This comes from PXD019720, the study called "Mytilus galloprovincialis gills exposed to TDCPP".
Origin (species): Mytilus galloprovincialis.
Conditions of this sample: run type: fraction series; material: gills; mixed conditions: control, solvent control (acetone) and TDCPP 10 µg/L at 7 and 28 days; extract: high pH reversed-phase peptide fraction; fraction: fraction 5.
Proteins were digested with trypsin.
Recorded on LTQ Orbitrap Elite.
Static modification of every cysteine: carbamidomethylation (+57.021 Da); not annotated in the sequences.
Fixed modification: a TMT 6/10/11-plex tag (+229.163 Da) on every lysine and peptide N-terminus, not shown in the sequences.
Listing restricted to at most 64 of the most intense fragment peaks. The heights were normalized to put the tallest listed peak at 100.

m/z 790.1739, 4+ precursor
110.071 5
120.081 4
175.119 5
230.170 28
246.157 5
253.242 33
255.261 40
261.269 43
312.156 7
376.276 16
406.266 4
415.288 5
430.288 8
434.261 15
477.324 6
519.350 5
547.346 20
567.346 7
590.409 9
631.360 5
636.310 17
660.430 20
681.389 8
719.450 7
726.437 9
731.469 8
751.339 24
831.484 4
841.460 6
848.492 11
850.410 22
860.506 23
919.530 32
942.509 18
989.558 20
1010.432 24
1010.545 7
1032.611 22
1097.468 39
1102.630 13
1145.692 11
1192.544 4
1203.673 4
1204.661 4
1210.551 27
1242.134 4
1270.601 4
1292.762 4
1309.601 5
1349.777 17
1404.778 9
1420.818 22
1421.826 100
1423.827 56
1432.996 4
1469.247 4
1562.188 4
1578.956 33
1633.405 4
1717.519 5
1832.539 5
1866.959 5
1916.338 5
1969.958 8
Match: ISHGGITDGKPVDLVLSCVDNFEAR 0.99
Calculated monoisotopic mass: 3156.6643 Da | Precursor error: +0.7 ppm | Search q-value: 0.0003 | Observed mass: 3156.666 Da | Order not fixed by the main ion series: I1-S2, I6-D8, G9-V15, N21-E23
Peaks accounted for:
175.119,y_1
246.157,y_2
636.310,y_5
751.339,y_6
850.410,y_7
1010.432,y_8
1097.468,y_9
1210.551,y_10
430.288,b_2
567.346,b_3
681.389,b_5
1010.545,b_8
841.460,b_20^3+
1192.544,y_10-18
312.156,internal PVD
631.360,internal TDGK
110.071,imm. H
120.081,imm. F
230.170,tag ion